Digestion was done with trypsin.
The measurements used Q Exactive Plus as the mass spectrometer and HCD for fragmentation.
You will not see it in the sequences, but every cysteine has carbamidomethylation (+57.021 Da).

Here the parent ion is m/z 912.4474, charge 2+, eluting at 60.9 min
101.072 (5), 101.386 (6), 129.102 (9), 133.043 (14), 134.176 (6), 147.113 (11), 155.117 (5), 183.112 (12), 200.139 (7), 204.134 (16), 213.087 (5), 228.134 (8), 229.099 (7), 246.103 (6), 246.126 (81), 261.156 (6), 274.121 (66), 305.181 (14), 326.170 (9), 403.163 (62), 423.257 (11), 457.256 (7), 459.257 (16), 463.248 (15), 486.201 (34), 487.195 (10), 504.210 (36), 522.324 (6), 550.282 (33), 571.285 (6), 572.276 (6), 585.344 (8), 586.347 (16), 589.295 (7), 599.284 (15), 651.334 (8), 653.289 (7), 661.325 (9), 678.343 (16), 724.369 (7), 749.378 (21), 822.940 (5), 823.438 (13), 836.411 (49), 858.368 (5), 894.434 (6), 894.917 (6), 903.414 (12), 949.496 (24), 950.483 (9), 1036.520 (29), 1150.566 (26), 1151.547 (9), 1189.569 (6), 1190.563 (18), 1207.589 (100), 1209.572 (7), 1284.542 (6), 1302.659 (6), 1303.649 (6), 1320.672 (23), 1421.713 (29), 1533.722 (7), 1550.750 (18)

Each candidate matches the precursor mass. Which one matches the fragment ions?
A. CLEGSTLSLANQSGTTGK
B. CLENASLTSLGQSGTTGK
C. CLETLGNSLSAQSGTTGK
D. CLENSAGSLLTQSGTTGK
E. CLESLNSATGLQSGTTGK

C, peptide CLETLGNSLSAQSGTTGK. Ion matches (b and y): 10 for A, 11 for B, 18 for C, 10 for D and 11 for E.

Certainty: 99%
Assignments:
mz,ion
101.072,imm Q
129.102,y1-H2O
133.043,a1
147.113,y1
204.134,y2
246.126,a2
274.121,b2
305.181,y3
403.163,b3
463.248,y5
486.201,b4-H2O
504.210,b4
550.282,y6
599.284,b5-H2O
678.343,y7
749.378,y8
836.411,y9
858.368,b8-NH3
949.496,y10
1036.520,y11
1150.566,y12
1189.569,y13-H2O
1190.563,y13-NH3
1207.589,y13
1302.659,y14-H2O
1303.649,y14-NH3
1320.672,y14
1421.713,y15
1533.722,y16-NH3
1550.750,y16